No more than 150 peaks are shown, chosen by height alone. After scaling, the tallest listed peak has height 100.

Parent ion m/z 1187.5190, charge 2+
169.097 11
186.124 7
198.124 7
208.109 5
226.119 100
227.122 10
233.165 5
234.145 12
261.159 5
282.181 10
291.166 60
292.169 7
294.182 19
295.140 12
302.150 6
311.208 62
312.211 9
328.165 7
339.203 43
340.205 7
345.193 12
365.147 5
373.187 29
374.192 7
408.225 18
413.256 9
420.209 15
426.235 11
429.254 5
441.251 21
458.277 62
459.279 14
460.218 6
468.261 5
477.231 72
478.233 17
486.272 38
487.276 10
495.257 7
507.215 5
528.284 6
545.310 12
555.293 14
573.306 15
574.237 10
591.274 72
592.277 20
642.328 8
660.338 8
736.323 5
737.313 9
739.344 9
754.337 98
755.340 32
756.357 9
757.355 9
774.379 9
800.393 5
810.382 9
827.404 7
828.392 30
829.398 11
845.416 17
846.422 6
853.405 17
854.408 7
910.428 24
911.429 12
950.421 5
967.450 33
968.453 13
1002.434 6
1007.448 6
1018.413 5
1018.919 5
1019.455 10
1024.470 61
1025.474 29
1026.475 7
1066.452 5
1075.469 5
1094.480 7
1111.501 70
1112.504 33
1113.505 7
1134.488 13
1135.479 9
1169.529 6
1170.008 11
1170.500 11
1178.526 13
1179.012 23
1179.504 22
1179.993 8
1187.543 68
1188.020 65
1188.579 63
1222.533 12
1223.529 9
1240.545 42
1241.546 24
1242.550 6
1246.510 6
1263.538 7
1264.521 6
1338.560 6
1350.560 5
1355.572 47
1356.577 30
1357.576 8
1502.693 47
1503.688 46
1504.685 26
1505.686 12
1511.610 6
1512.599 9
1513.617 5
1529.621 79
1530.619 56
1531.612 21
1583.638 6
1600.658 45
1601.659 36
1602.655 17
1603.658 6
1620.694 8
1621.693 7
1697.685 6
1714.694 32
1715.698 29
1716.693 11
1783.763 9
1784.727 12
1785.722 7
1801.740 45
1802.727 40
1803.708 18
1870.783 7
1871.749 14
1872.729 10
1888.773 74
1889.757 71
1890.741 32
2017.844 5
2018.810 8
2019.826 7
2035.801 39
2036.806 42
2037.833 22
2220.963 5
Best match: GPALFSSNAC[Propionamide]DESGGGVYNGEGSK
Certainty: good
Chemical formula: C98H148N28O39S | Calculated mass: 2373.0179 Da | Explained intensity: 69% | Backbone bonds with an ion: 20 of 23 | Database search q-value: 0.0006 | Source protein: Uncharacterized protein (Esi_0466_0010, D7G262) | Order taken from the database: G1-A3, S23-K24
Matched peaks: 169.097 = internal PA, 198.124 = a3, 208.109 = b3-H2O, 226.119 = b3, 227.122 = b3 isotope, 233.165 = internal LF-CO, 234.145 = y2, 261.159 = internal LF, 282.181 = internal PAL, 291.166 = y3, 292.169 = y3 isotope, 311.208 = a4, 312.211 = a4 isotope, 339.203 = b4, 340.205 = b4 isotope, 420.209 = y4, 458.277 = a5, 459.279 = a5 isotope, 468.261 = b5-H2O, 477.231 = y5, 478.233 = y5 isotope, 486.272 = b5, 487.276 = b5 isotope, 545.310 = a6, 555.293 = b6-H2O, 573.306 = b6, 591.274 = y6, 592.277 = y6 isotope, 642.328 = b7-H2O, 660.338 = b7, 736.323 = y7-H2O, 737.313 = y7-NH3, 754.337 = y7, 755.340 = y7 isotope, 757.355 = b8-NH3, 774.379 = b8, 827.404 = b9-H2O, 828.392 = b9-NH3, 829.398 = b9-NH3 isotope, 845.416 = b9, 846.422 = b9 isotope, 853.405 = y8, 854.408 = y8 isotope, 910.428 = y9, 911.429 = y9 isotope, 950.421 = y10-NH3, 967.450 = y10, 968.453 = y10 isotope, 1002.434 = b10-NH3, 1007.448 = y11-NH3, 1018.413 = y20++, 1018.919 = y20++ isotope, 1019.455 = b10, 1024.470 = y11, 1025.474 = y11 isotope, 1026.475 = y11 2nd isotope, 1066.452 = y21-NH3++, 1094.480 = y12-NH3, 1111.501 = y12, 1112.504 = y12 isotope, 1113.505 = y12 2nd isotope, 1134.488 = b11, 1179.012 = parent-NH3++, 1179.504 = parent-NH3++ isotope, 1222.533 = y13-H2O, 1223.529 = y13-H2O isotope, 1240.545 = y13, 1241.546 = y13 isotope, 1242.550 = y13 2nd isotope, 1246.510 = b12-NH3, 1263.538 = b12, 1350.560 = b13, 1355.572 = y14, 1356.577 = y14 isotope, 1357.576 = y14 2nd isotope, 1511.610 = y15-H2O, 1512.599 = y15-NH3, 1529.621 = y15, 1530.619 = y15 isotope, 1531.612 = y15 2nd isotope, 1583.638 = y16-NH3, 1600.658 = y16, 1601.659 = y16 isotope, 1602.655 = y16 2nd isotope, 1603.658 = y16 3rd isotope, 1620.694 = b17, 1621.693 = b17 isotope, 1697.685 = y17-NH3, 1714.694 = y17, 1715.698 = y17 isotope, 1716.693 = y17 2nd isotope, 1783.763 = b18, 1801.740 = y18, 1871.749 = y19-NH3, 1888.773 = y19, 2018.810 = y20-NH3, 2019.826 = y20-NH3 isotope

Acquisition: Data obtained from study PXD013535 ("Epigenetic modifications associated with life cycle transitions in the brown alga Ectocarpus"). Sample: Ectocarpus siliculosus. Sample conditions: strain: Ec32; material: histones from isolated nuclei; extract: acid-extracted histones, SDS-PAGE gel band, protease digest. Proteins were digested with trypsin. Note that the data were acquired on Q Exactive HF-X with HCD fragmentation.